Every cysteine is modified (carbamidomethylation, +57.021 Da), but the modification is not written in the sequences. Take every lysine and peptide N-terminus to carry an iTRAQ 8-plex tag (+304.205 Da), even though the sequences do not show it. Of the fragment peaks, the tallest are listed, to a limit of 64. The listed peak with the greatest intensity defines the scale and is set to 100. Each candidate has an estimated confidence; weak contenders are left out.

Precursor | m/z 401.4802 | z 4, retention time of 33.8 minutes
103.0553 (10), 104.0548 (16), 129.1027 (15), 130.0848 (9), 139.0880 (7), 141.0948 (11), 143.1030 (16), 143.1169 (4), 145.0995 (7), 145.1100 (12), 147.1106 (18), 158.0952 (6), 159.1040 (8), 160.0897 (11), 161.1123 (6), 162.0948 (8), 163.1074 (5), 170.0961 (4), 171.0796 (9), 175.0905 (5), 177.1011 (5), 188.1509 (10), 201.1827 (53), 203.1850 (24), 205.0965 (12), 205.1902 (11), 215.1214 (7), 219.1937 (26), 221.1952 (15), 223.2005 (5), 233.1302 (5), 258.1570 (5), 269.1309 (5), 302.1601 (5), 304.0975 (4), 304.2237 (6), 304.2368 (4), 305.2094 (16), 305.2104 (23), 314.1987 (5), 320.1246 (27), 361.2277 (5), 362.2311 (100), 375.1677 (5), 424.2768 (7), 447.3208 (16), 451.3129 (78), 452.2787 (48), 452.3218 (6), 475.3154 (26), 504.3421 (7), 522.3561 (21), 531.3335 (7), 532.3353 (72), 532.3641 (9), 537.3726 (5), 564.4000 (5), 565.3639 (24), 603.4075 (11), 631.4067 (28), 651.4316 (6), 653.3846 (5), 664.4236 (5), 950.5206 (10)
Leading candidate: GIGVFGDMAK, confident
Precursor error: -9.0 ppm | Bonds covered: 7 of 9 | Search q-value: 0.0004 | Source protein: Methionine--tRNA ligase, cytoplasmic (Mars1, Q68FL6) | Residues: 601-610 | Taxon: Mus musculus | Observed mass: 1601.892 Da
Explained peaks: 104.0548 -> M immonium; 305.2104 -> whole tag; 320.1246 -> internal FGD; 362.2311 -> b1; 447.3208 -> a2; 451.3129 -> y1; 475.3154 -> b2; 504.3421 -> a3; 522.3561 -> y2; 532.3353 -> b3; 603.4075 -> a4; 631.4067 -> b4; 653.3846 -> y3; 950.5206 -> b7

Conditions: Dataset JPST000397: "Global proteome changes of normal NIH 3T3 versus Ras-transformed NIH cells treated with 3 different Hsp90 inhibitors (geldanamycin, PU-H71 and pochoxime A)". The biological source of the sample is Mus musculus. The sample: material: cultured fibroblast cells; time: 24 h treatment; medium: DMEM with 10% fetal bovine serum; mixed in run: normal NIH-3T3 and Ras-transformed NIH-3T3 cells treated with vehicle (DMSO), geldanamycin, PU-H71 or pochoxime A. For digestion, trypsin was used. Instrument | TripleTOF 5600.